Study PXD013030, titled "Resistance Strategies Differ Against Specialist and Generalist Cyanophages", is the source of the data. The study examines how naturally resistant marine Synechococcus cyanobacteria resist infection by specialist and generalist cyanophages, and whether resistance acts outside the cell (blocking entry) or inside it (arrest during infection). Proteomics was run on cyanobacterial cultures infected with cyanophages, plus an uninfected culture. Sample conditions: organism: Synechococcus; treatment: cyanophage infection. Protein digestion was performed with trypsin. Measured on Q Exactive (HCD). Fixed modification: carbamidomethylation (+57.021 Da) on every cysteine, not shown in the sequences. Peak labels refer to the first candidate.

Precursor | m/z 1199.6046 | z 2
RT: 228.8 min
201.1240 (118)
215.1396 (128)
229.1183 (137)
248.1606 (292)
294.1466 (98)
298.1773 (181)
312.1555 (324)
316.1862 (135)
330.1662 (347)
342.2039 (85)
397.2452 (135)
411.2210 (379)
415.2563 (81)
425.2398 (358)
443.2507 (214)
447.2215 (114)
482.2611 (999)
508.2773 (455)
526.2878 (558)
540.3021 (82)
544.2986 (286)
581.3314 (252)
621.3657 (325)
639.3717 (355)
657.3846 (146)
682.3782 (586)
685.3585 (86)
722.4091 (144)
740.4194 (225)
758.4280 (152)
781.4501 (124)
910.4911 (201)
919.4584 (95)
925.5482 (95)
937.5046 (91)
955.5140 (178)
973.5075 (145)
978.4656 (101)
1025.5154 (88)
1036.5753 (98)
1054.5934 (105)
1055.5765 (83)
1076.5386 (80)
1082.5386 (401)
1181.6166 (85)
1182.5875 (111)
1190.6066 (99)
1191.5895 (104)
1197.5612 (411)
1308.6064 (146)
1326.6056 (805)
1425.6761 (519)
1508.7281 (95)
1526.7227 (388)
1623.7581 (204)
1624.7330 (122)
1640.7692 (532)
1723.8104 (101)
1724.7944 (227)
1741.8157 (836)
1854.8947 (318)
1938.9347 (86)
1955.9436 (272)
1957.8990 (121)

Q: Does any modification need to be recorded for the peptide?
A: The answer is no.

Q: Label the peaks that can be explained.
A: 248.1606 [y2], 411.2210 [y3], 482.2611 [y4], 581.3314 [y5], 682.3782 [y6], 781.4501 [y7], 910.4911 [y8], 1025.5154 [y9], 1082.5386 [y10], 1197.5612 [y11], 1326.6056 [y12], 1425.6761 [y13], 1526.7227 [y14], 1640.7692 [y15], 1741.8157 [y16], 1854.8947 [y17], 1955.9436 [y18], 229.1183 [b2], 330.1662 [b3], 443.2507 [b4], 544.2986 [b5], 657.3846 [b6], 758.4280 [b7], 1308.6064 [y12-18], 1723.8104 [y16-18], 1724.7944 [y16-17], 1938.9347 [y18-17], 1076.5386 [y20-18(2+)], 312.1555 [b3-18], 425.2398 [b4-18], 526.2878 [b5-18], 639.3717 [b6-18], 740.4194 [b7-18], 955.5140 [b9-18], 201.1240 [a2], 415.2563 [a4], 215.1396 [internal TL], 298.1773 [internal TLT-18], 316.1862 [internal TLT]

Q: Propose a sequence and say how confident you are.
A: EVTLTLTNTVEDGDEVTVAYTK
Confidence in the match: confident, 99%
Could also be: none close

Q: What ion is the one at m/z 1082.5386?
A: That peak, m/z 1082.5386, is y10: the last 10 residues (GDEVTVAYTK), charge 1+.

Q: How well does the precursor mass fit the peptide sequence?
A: Referenced to the computed m/z of 1199.5972, the error is +6.2 ppm.

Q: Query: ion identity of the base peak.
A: m/z 482.2611 is identified as y4, representing the last 4 residues (AYTK), charge 1+.